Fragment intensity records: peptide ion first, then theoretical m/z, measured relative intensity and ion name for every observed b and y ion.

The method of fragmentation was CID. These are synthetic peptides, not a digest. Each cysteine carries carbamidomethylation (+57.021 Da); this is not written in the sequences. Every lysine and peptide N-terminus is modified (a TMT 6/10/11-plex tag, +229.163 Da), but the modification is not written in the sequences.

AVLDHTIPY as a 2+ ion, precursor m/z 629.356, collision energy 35
279.134, 649 (y2);
383.226, 50 (b5^2+);
392.218, 30 (y3);
400.276, 10 (b2);
433.750, 310 (b6^2+);
490.292, 360 (b7^2+);
513.360, 10 (b3);
538.819, 60 (b8^2+);
765.446, 30 (b5);
866.493, 70 (b6);
979.577, 999 (b7)

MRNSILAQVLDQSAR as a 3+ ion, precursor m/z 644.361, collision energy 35
246.156, 10 (y2);
316.181, 30 (b3^2+);
333.188, 20 (y3);
345.182, 30 (y6^2+);
359.697, 50 (b4^2+);
361.211, 10 (b1);
416.239, 80 (b5^2+);
458.746, 70 (y8^2+);
461.247, 480 (y4);
472.781, 180 (b6^2+);
494.265, 40 (y9^2+);
508.300, 210 (b7^2+);
517.312, 20 (b2);
572.329, 719 (b8^2+);
576.274, 200 (y5);
621.863, 420 (b9^2+);
678.405, 180 (b10^2+);
689.358, 310 (y6);
735.919, 999 (b11^2+);
788.426, 220 (y7);
799.948, 90 (b12^2+);
831.471, 50 (b5);
843.464, 70 (b13^2+);
878.982, 70 (b14^2+);
916.485, 110 (y8);
944.555, 50 (b6);
987.522, 120 (y9);
1015.592, 60 (b7);
1100.606, 30 (y10);
1143.651, 40 (b8);
1242.719, 20 (b9);
1300.722, 10 (y12)

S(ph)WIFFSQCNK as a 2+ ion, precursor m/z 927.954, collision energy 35
376.276, 250 (y1);
397.169, 170 (b1);
433.224, 30 (y5^2+);
490.319, 130 (y2);
580.292, 10 (y7^2+);
583.248, 30 (b2);
636.834, 10 (y8^2+);
650.349, 400 (y3);
696.332, 450 (b3);
729.874, 50 (y9^2+);
778.408, 270 (y4);
843.400, 709 (b4);
865.440, 999 (y5);
990.469, 290 (b5);
1012.508, 579 (y6);
1077.501, 10 (b6);
1159.577, 889 (y7);
1205.559, 60 (b7);
1272.661, 250 (y8);
1365.590, 20 (b8);
1458.740, 410 (y9);
1479.633, 60 (b9)

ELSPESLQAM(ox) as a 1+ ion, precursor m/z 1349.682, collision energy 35
472.297, 50 (b2);
559.329, 180 (b3);
785.424, 230 (b5);
791.360, 120 (y7);
872.456, 230 (b6);
878.392, 40 (y8);
985.540, 450 (b7);
991.477, 30 (y9);
1113.599, 699 (b8);
1184.636, 999 (b9)

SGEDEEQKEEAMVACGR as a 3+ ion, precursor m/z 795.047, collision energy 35
317.202, 30 (b1);
374.224, 20 (b2);
392.171, 30 (y3);
463.208, 90 (y4);
503.266, 110 (b3);
562.277, 70 (y5);
618.293, 579 (b4);
681.351, 140 (b8^2+);
690.352, 150 (y10^2+);
693.317, 100 (y6);
745.872, 420 (b9^2+);
747.336, 180 (b5);
754.382, 200 (y11^2+);
764.354, 430 (y7);
810.394, 320 (b10^2+);
818.903, 250 (y12^2+);
845.912, 290 (b11^2+);
876.378, 230 (b6);
883.424, 999 (y13^2+);
893.397, 180 (y8);
911.432, 509 (b12^2+);
940.938, 200 (y14^2+);
960.967, 360 (b13^2+);
996.485, 250 (b14^2+);
1004.437, 110 (b7);
1005.459, 70 (y15^2+);
1022.439, 150 (y9);
1033.970, 180 (y16^2+);
1076.501, 50 (b15^2+);
1105.011, 270 (b16^2+);
1379.697, 10 (y10)

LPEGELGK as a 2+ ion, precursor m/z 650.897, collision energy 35
343.254, 450 (b1);
376.276, 30 (y1);
433.297, 100 (y2);
479.774, 100 (y7^2+);
546.381, 110 (y3);
569.350, 110 (b3);
626.371, 10 (b4);
675.424, 20 (y4);
732.445, 160 (y5);
755.414, 70 (b5);
861.488, 20 (y6);
868.498, 40 (b6);
925.519, 20 (b7);
958.541, 999 (y7)

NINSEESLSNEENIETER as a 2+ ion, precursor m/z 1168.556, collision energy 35
344.213, 270 (b1);
405.209, 200 (y3);
457.297, 290 (b2);
534.252, 170 (y4);
571.340, 360 (b3);
647.336, 160 (y5);
658.372, 200 (b4);
761.379, 619 (y6);
775.352, 10 (y13^2+);
787.415, 679 (b5);
883.390, 20 (y15^2+);
890.421, 480 (y7);
916.457, 979 (b6);
996.953, 20 (y17^2+);
1003.489, 579 (b7);
1019.464, 220 (y8);
1116.573, 699 (b8);
1133.507, 350 (y9);
1203.605, 450 (b9);
1220.539, 999 (y10);
1317.648, 250 (b10);
1333.623, 330 (y11);
1420.655, 969 (y12);
1446.691, 320 (b11);
1549.698, 519 (y13);
1575.734, 370 (b12);
1678.740, 140 (y14);
1689.776, 170 (b13);
1765.772, 310 (y15);
1802.861, 200 (b14);
1879.815, 390 (y16);
1931.903, 210 (b15);
1992.899, 170 (y17)

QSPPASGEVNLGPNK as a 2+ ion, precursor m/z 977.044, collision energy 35
358.229, 320 (b1);
376.276, 170 (y1);
445.261, 549 (b2);
490.319, 30 (y2);
542.314, 30 (b3);
587.371, 410 (y3);
639.366, 20 (b4);
644.393, 939 (y4);
706.391, 50 (y12^2+);
710.403, 170 (b5);
754.917, 649 (y13^2+);
757.477, 320 (y5);
797.435, 180 (b6);
798.433, 120 (y14^2+);
854.457, 140 (b7);
871.520, 450 (y6);
970.588, 80 (y7);
983.500, 190 (b8);
1082.568, 260 (b9);
1099.631, 80 (y8);
1156.652, 290 (y9);
1196.611, 310 (b10);
1243.684, 280 (y10);
1309.695, 470 (b11);
1314.721, 80 (y11);
1366.716, 290 (b12);
1411.774, 220 (y12);
1463.769, 10 (b13);
1508.827, 999 (y13);
1577.812, 140 (b14);
1595.859, 470 (y14)

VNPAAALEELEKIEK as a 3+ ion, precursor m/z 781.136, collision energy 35
329.239, 348 (b1);
376.276, 438 (y1);
443.282, 595 (b2);
488.334, 685 (y4^2+);
505.318, 460 (y2);
540.334, 45 (b3);
552.855, 213 (y5^2+);
609.397, 763 (y6^2+);
611.371, 191 (b4);
618.402, 460 (y3);
673.918, 415 (y7^2+);
682.409, 303 (b5);
738.440, 123 (y8^2+);
753.446, 359 (b6);
794.982, 180 (y9^2+);
830.500, 202 (y10^2+);
862.503, 471 (b12^2+);
866.019, 236 (y11^2+);
866.530, 303 (b7);
901.537, 180 (y12^2+);
919.045, 359 (b13^2+);
950.064, 876 (y13^2+);
975.660, 292 (y4);
983.567, 460 (b14^2+);
995.572, 236 (b8);
1007.085, 999 (y14^2+);
1104.703, 168 (y5);
1124.615, 281 (b9);
1217.787, 101 (y6);
1237.699, 79 (b10);
1346.830, 79 (y7);
1366.742, 191 (b11);
1475.872, 79 (y8);
1588.956, 45 (y9);
1659.993, 56 (y10);
1724.000, 11 (b12);
1731.030, 22 (y11)